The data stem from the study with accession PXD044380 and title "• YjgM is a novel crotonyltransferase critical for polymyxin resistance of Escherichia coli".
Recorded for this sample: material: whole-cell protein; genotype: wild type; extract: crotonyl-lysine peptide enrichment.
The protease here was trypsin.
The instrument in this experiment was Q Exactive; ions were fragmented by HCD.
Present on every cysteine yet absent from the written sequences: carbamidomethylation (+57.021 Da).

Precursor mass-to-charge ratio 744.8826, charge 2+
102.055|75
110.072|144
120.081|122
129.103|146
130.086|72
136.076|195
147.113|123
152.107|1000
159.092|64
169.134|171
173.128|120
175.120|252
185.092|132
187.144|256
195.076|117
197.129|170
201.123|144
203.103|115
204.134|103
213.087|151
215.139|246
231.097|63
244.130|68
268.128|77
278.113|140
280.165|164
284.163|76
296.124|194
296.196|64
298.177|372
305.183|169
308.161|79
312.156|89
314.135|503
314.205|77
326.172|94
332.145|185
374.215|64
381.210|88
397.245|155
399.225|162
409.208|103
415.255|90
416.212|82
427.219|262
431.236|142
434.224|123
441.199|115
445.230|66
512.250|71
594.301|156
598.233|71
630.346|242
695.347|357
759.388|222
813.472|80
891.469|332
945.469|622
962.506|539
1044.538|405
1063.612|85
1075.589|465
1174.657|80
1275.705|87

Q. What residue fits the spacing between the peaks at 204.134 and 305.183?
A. The match is threonine (T): gap 101.049, residue mass 101.048.

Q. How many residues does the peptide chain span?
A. 12 residues.

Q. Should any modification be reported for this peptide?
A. Yes, it has crotonylation on K8.

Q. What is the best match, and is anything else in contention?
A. ETTIVWEK(cr)ETGK, probability 0.90

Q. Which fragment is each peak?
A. 102.055 -> a1 | 129.103 -> y1-H2O | 130.086 -> y1-NH3 | 147.113 -> y1 | 159.092 -> imm(W) | 203.103 -> a2 | 204.134 -> y2 | 213.087 -> b2-H2O | 231.097 -> b2 | 296.196 -> int. TIV-H2O | 305.183 -> y3 | 314.135 -> b3-H2O | 314.205 -> int. TIV | 332.145 -> b3 | 415.255 -> int. TTIV | 416.212 -> y4-H2O | 427.219 -> b4-H2O | 434.224 -> y4 | 445.230 -> b4 | 512.250 -> int. WEK(cr) | 630.346 -> y5 | 759.388 -> y6 | 945.469 -> y7 | 1044.538 -> y8

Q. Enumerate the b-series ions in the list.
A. b2, b3 and b4.

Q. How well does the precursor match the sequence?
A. From the calculated m/z, 744.8827, an error of -0.1 ppm follows.

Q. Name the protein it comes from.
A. Glycerol kinase (glpK, P0A6F4), residues 85 to 96.

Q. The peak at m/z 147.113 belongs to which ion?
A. Peak m/z 147.113 -> y1: the last residue (K), charge 1+.